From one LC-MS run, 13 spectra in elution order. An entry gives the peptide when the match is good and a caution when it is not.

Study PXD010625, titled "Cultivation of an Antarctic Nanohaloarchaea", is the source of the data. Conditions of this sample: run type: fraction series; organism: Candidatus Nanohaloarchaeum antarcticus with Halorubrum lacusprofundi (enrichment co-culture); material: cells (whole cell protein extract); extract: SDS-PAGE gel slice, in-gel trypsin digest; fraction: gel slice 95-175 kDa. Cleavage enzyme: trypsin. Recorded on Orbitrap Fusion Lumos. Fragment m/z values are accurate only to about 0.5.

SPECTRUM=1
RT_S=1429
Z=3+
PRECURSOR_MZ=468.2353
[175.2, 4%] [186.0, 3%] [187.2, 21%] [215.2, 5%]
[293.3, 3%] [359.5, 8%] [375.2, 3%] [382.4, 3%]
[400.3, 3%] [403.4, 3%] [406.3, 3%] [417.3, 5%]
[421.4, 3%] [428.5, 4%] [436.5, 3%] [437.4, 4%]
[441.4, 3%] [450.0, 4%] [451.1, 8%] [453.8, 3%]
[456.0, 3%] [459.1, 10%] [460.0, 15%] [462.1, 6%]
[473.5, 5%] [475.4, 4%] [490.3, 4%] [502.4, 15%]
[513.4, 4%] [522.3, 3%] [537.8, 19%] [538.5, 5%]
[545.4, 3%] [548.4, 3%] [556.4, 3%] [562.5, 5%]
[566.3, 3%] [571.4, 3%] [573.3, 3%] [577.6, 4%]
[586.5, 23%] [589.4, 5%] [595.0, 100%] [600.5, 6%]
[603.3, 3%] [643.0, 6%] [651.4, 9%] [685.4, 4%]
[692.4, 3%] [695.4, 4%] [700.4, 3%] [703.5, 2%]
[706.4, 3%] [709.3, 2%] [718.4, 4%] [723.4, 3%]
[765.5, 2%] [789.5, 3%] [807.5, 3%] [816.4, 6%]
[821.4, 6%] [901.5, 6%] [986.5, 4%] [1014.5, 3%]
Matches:
1. TLNAGLDQ[Deamidated]ERER: highly likely, 95%
Elemental formula: C56H95N19O23
Precursor mass error: -0.5 ppm
Neutral mass: 1401.684 Da
Annotated peaks:
595.0: y10++
187.2: a2
537.8: y9++
502.4: y8++
651.4: y11++
215.2: b2
417.3: y6++
589.4: y4
718.4: y5
685.4: b7
175.2: y1
700.4: y5-H2O
571.4: y4-H2O
400.3: b4

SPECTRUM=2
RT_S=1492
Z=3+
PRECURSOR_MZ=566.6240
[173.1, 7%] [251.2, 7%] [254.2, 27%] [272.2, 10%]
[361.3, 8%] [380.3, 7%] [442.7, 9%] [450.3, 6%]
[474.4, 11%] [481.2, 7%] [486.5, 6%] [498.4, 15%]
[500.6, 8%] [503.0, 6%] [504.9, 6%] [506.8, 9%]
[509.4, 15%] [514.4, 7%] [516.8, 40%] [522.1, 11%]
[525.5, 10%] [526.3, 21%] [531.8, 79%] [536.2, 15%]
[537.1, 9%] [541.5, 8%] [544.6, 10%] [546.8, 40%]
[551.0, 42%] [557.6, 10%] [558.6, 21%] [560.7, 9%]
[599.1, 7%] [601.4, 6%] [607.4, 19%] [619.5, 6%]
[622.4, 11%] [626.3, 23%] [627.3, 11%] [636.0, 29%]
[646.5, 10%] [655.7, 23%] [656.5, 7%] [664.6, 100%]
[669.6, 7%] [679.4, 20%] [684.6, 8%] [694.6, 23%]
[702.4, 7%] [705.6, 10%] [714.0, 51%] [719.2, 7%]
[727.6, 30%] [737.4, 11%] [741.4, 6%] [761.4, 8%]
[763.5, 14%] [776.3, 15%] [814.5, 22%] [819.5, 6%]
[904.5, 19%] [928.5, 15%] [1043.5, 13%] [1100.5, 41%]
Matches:
1. ATVVGGIGN[Deamidated]NSTGAHSVR: more likely than not, 80%
2. ATVVGGIGNN[Deamidated]STGAHSVR: less likely, 20%
Neutral mass: 1696.850 Da
Annotated peaks, assuming the first:
664.6: y14++
714.0: y15++
551.0: y11++
1100.5: y11
727.6: y7
636.0: y13++
254.2: b3-H2O
626.3: y6
814.5: y8
607.4: y12++
928.5: y9
509.4: y16+++
498.4: y4
763.5: y16++
1043.5: y10
627.3: y6 isotope
522.1: y10++
272.2: b3
442.7: b10++
560.7: p-H2O+++
361.3: y3
669.6: b15++
173.1: b2
481.2: y4-NH3
486.5: b11++

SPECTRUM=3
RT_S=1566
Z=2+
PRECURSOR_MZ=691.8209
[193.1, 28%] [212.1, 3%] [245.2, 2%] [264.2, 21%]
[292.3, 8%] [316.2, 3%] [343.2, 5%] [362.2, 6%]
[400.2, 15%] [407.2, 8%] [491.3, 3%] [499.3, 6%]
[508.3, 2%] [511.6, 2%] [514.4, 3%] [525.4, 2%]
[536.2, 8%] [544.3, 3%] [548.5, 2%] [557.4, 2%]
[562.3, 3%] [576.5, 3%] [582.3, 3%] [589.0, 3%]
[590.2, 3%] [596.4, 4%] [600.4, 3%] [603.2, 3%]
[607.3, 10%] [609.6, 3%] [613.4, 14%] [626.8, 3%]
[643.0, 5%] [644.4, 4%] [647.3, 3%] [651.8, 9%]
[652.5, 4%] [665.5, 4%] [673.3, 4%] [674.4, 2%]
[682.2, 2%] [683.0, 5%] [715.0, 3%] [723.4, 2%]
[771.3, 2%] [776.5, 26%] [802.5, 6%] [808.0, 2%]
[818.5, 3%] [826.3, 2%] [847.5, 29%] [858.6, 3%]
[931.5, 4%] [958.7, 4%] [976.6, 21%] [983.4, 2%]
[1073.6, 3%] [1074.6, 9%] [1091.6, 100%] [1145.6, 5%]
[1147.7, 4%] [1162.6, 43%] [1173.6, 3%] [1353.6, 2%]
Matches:
1. [Carbamidomethyl]-YADEAYNVGPAR: more likely than not, 75%
Neutral mass: 1381.627 Da
Annotated peaks:
1091.6: y10
1162.6: y11
847.5: y8
193.1: a1
776.5: y7
976.6: y9
264.2: a2
400.2: y4
613.4: y6
607.3: b5
1074.6: y10-NH3
536.2: b4
292.3: b2
407.2: b3
499.3: y5
1145.6: y11-NH3
343.2: y3
683.0: p-H2O++
596.4: y6-NH3
1073.6: y10-H2O
508.3: a4
983.4: b8

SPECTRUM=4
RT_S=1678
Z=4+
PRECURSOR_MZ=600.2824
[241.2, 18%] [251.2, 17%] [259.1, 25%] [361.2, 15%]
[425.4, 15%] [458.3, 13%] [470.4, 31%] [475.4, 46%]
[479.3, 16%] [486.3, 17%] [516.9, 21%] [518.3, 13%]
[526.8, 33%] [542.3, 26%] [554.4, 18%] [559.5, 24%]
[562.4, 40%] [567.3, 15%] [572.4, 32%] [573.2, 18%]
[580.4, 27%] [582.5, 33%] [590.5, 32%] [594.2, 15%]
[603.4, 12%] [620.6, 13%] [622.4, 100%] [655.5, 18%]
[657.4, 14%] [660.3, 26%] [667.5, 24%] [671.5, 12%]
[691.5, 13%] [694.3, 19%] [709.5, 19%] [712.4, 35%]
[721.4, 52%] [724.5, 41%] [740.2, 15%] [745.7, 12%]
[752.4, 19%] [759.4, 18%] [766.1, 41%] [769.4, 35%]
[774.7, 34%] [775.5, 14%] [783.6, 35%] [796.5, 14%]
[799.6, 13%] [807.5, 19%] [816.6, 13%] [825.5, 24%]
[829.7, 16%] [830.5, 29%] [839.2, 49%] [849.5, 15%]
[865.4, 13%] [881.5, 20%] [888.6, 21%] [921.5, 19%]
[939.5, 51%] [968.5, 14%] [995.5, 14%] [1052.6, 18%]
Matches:
1. HLLDTEGDSVHENTQVFNEGR at M+1: almost certain, 99%
Elemental formula: C100H153N31O38
Neutral mass: 2397.100 Da (M+1 peak)
Annotated peaks:
622.4: y5
721.4: y6
839.2: b15++
475.4: y4
724.5: b13++
766.1: b14-H2O++
774.7: b14++
580.4: b5
667.5: b12++
888.6: b16++
881.5: b8
709.5: b6
251.2: b2
479.3: b4
425.4: y7++
361.2: y3
849.5: y7
968.5: b9
816.6: y14++

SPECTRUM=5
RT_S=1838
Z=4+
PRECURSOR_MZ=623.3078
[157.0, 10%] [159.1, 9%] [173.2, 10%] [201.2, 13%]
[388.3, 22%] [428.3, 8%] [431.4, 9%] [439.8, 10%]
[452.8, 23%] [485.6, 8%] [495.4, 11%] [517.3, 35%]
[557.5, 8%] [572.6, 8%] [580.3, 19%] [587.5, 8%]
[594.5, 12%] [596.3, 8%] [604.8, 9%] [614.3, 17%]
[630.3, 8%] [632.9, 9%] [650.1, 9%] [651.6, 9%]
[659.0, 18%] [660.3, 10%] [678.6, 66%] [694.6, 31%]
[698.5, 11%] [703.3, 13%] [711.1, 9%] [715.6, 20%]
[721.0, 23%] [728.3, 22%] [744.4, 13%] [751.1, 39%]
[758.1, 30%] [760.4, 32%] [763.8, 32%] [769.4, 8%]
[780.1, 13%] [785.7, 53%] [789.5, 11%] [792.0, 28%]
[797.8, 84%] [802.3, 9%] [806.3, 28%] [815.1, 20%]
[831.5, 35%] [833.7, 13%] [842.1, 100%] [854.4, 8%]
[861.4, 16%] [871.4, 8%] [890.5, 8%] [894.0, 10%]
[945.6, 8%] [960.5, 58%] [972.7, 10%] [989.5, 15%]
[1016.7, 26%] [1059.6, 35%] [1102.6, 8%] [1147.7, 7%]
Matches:
1. VTEKNC[Carbamidomethyl]EQLAEKVEAGWEVNR at M+1: almost certain, 99%
Elemental formula: C105H169N31O37S
Neutral mass: 2489.202 Da (M+1 peak)
Annotated peaks:
797.8: y20+++
960.5: y8
751.1: y13++
517.3: y4
831.5: y7
1059.6: y9
760.4: y6
763.8: y19+++
694.6: y12++
1016.7: y17++
721.0: y18+++
388.3: y3
815.1: y14++
659.0: y11++
861.4: b7
989.5: b8
703.3: y5
201.2: b2
594.5: y10++
894.0: b16++
173.2: a2
439.8: y11+++
431.4: b7++
159.1: imm W
587.5: b10++
1102.6: b9
596.3: b16+++

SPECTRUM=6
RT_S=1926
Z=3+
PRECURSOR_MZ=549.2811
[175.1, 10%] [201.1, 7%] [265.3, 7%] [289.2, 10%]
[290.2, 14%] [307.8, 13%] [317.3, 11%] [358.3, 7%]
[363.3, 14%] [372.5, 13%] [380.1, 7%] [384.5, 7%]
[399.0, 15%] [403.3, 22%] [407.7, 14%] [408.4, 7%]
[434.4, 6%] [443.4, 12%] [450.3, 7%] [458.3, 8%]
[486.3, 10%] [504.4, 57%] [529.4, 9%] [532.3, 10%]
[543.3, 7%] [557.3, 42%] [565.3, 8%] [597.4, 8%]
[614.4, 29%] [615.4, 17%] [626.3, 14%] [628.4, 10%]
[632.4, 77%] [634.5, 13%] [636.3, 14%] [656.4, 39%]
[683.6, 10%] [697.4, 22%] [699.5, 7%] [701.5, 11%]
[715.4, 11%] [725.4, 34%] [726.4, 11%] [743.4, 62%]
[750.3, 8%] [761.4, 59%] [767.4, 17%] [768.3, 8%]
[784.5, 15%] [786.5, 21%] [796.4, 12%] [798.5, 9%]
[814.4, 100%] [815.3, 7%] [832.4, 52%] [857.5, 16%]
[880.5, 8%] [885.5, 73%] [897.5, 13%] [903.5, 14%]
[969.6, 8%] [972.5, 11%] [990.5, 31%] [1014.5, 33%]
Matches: unassigned
Neutral mass: 1644.821 Da

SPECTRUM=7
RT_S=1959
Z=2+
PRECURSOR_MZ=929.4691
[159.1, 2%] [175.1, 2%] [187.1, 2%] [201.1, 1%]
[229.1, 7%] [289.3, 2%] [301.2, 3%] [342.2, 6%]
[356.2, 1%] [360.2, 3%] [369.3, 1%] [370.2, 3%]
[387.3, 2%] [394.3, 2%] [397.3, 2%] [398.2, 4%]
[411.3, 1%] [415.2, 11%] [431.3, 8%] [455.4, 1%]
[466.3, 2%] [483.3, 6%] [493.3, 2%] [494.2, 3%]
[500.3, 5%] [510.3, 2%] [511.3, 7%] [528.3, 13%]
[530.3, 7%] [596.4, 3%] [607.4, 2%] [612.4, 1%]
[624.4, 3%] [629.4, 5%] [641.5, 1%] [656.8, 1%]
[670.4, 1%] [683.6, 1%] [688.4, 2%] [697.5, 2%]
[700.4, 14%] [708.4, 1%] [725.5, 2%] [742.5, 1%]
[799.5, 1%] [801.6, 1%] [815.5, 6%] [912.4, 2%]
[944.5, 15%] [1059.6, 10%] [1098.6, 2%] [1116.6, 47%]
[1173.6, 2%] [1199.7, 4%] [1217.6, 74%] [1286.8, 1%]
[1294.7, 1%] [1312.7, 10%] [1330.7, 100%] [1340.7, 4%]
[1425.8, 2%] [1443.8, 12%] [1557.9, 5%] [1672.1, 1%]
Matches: no reliable match
Neutral mass: 1856.924 Da

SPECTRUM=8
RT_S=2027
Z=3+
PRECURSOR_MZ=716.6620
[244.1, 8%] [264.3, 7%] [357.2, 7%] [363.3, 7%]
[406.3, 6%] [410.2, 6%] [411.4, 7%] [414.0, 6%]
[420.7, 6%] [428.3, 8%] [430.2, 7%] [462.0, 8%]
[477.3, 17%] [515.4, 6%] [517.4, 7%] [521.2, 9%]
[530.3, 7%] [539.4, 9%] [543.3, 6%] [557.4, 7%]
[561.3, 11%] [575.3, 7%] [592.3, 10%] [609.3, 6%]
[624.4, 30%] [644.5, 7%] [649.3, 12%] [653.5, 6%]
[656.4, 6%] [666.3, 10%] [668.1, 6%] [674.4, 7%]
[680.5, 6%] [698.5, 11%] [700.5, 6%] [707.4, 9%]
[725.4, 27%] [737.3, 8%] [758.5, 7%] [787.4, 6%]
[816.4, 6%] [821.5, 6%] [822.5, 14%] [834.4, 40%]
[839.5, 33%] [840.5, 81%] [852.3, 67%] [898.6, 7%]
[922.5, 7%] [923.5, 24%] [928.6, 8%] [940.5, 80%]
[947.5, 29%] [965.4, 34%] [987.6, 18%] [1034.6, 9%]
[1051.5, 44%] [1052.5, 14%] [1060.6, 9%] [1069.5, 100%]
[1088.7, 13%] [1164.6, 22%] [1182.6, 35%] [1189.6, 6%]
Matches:
1. QYMDAGADIIETNTFNSTR at M+1: almost certain, 99%
Elemental formula: C90H139N25O34S
Neutral mass: 2146.964 Da (M+1 peak)
Annotated peaks:
1069.5: y9
940.5: y8
852.3: b8
834.4: b8-H2O
1182.6: y10
965.4: b9
839.5: y7
624.4: y5
947.5: b9-H2O
725.4: y6
923.5: y8-NH3
1164.6: y10-H2O
477.3: y4
822.5: y7-NH3
649.3: b6-NH3
666.3: b6
592.3: b5-NH3 or y10++
521.2: b4-NH3
1060.6: b10-H2O
707.4: y6-H2O
737.3: b7
928.6: y17++
363.3: y3
922.5: y8-H2O
821.5: y7-H2O
406.3: b3-NH3
609.3: b5
1189.6: b11-H2O

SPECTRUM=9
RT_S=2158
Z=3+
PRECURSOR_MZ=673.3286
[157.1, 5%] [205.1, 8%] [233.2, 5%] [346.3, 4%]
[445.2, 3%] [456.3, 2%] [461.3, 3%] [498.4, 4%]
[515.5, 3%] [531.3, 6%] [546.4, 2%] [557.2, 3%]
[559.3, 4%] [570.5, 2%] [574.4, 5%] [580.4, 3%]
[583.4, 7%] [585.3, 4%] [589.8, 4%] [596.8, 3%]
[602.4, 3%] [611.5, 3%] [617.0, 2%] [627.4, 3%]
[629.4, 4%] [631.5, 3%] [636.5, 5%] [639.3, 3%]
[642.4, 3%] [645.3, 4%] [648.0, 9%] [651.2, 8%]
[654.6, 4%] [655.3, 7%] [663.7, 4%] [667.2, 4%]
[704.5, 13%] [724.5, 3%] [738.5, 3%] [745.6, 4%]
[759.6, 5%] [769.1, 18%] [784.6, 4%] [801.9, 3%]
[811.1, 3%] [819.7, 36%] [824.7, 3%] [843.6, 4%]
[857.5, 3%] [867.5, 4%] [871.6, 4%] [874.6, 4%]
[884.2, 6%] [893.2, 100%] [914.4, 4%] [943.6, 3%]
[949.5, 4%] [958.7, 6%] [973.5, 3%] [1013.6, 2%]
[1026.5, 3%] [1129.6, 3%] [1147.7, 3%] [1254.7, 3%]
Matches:
1. TMFTELESYRLDAVGER at M+1: almost certain, 99%
Elemental formula: C87H137N23O30S
Neutral mass: 2016.964 Da (M+1 peak)
Annotated peaks:
893.2: y15++
819.7: y14++
769.1: y13++
704.5: y12++
648.0: y11++
205.1: a2
583.4: y10++
958.7: y16++
233.2: b2
759.6: y7
629.4: y6-NH3
857.5: b15++

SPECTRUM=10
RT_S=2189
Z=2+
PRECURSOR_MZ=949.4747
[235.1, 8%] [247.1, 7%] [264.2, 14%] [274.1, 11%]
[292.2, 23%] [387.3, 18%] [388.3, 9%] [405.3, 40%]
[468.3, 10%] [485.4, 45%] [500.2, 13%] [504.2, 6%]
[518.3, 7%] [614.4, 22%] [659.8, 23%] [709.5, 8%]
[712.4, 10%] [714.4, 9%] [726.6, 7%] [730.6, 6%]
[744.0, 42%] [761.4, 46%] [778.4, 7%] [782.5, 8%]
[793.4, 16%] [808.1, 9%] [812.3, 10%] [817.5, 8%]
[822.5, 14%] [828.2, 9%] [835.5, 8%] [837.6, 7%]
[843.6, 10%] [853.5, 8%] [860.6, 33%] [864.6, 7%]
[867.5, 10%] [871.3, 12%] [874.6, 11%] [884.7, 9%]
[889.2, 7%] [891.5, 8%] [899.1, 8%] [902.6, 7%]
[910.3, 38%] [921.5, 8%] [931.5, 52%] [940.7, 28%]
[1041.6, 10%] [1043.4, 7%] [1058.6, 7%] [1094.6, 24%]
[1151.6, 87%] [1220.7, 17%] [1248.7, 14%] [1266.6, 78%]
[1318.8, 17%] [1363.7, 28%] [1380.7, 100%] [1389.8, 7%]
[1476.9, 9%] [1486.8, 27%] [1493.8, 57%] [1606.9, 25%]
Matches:
1. QYLLNN[Deamidated]GYAVFEPNVR: almost certain, 98%
Elemental formula: C87H128N22O26
Precursor mass error: -1.1 ppm
Neutral mass: 1896.935 Da
Annotated peaks:
1380.7: y12
1151.6: y10
1266.6: y11
1493.8: y13
931.5: y8
761.4: y6
485.4: y4
405.3: b3
860.6: y7
940.7: p-H2O++
1363.7: y12-NH3
1606.9: y14
1094.6: y9
292.2: b2
614.4: y5 or b5-H2O
387.3: b3-H2O
264.2: a2
1248.7: y11-H2O
500.2: b4-H2O
274.1: b2-H2O or y2
468.3: y4-NH3
518.3: b4

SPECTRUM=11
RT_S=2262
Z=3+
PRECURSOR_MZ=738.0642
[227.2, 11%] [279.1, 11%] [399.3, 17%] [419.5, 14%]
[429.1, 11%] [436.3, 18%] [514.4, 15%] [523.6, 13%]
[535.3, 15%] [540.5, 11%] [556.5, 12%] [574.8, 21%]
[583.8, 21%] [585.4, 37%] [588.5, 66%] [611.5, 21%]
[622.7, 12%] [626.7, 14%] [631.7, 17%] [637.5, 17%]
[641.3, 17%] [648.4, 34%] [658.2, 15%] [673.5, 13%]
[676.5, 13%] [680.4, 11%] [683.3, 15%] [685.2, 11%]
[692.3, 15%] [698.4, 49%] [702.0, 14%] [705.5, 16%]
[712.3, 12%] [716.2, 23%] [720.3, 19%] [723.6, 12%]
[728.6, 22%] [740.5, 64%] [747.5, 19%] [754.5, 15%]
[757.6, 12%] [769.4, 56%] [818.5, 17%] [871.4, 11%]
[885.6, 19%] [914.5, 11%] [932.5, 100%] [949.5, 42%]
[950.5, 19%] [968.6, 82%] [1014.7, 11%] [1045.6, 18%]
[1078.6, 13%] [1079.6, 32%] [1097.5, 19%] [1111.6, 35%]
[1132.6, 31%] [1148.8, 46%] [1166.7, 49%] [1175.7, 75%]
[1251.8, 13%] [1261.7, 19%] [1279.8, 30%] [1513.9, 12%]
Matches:
1. LRELVEPLESIYAIADHSR at M+1: almost certain, 99%
Elemental formula: C98H159N27O31
Neutral mass: 2211.171 Da (M+1 peak)
Annotated peaks:
932.5: y8
740.5: b6
769.4: y7
698.4: y6
1166.7: b10
585.4: y5
648.4: y17+++
1079.6: b9
1132.6: y10
1279.8: b11
611.5: b5
583.8: b10++
1261.7: y11
1045.6: y9
399.3: y3 or b3
514.4: y4
419.5: b7++
523.6: y9++
1513.9: b13
757.6: b13++
680.4: y6-H2O
540.5: b9++
914.5: y8-H2O

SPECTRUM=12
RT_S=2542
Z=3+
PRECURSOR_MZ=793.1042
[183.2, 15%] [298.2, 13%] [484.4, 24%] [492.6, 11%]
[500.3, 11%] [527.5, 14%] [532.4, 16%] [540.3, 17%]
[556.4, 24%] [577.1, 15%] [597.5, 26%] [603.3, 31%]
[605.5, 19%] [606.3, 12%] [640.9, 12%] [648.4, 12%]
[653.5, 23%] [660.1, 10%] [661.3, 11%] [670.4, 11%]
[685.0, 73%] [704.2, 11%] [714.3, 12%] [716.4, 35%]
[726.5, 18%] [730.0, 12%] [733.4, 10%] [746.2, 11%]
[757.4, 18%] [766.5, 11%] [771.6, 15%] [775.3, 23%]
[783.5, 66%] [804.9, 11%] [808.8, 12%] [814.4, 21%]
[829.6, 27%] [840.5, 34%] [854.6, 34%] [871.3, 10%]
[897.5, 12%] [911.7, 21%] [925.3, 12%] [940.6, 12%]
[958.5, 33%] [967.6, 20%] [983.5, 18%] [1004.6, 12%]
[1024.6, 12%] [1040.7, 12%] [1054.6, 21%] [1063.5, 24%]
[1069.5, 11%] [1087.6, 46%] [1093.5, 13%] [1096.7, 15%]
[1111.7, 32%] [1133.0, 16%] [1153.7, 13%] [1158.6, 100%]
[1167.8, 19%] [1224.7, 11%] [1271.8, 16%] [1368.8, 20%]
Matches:
1. LVVQTTD[Carbamidomethyl]PEAVAELAGELPVLR: less likely, 20%
2. LVVQTTDPE[Carbamidomethyl]AVAELAGELPVLR: less likely, 15%
3. LVVQTTDPEAVAE[Carbamidomethyl]LAGELPVLR: less likely, 15%
4. [Carbamidomethyl]-LVVQTTDPEAVAELAGELPVLR: less likely, 10%
Neutral mass: 2376.291 Da
Annotated peaks, assuming the first:
783.5: y7
854.6: y8
1111.7: b10
597.5: y5
484.4: y4
814.4: b7
911.7: b8
967.6: y9
1167.8: y11
726.5: y6
1133.0: y21++
1096.7: y10
1024.6: y19-H2O++
1040.7: b9
766.5: y7-NH3

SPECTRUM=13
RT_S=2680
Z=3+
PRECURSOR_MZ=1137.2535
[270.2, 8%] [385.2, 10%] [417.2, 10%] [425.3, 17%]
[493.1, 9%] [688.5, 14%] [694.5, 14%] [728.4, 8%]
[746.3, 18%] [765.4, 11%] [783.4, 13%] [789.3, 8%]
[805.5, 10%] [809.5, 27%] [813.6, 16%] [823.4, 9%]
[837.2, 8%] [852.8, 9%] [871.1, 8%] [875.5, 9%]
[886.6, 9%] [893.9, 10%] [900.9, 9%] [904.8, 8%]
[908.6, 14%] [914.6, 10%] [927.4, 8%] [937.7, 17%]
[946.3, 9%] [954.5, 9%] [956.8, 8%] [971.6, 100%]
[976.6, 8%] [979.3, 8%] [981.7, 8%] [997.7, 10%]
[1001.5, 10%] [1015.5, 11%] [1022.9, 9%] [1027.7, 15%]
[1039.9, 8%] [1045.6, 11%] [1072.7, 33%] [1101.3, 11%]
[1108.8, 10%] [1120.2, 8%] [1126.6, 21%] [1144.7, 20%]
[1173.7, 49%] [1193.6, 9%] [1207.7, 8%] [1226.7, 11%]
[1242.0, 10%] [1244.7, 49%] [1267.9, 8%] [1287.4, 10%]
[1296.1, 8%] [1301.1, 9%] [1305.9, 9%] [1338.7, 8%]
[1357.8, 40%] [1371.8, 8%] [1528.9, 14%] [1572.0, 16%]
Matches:
1. VVAFVDDPATEPATDPLVDVIATTPADLDATLR at M+1: highly likely, 90%
Elemental formula: C151H242N36O53
Neutral mass: 3408.739 Da (M+1 peak)
Annotated peaks:
971.6: y9
1244.7: y12
1173.7: y11
1357.8: y13
1072.7: y10
1126.6: b11-H2O
1144.7: b11
746.3: b7
1572.0: y15
813.6: b16++
1528.9: b15
688.5: y6
1015.5: b10
1226.7: y12-H2O
417.2: b4
914.6: b9
954.5: y9-NH3
728.4: b7-H2O
270.2: b3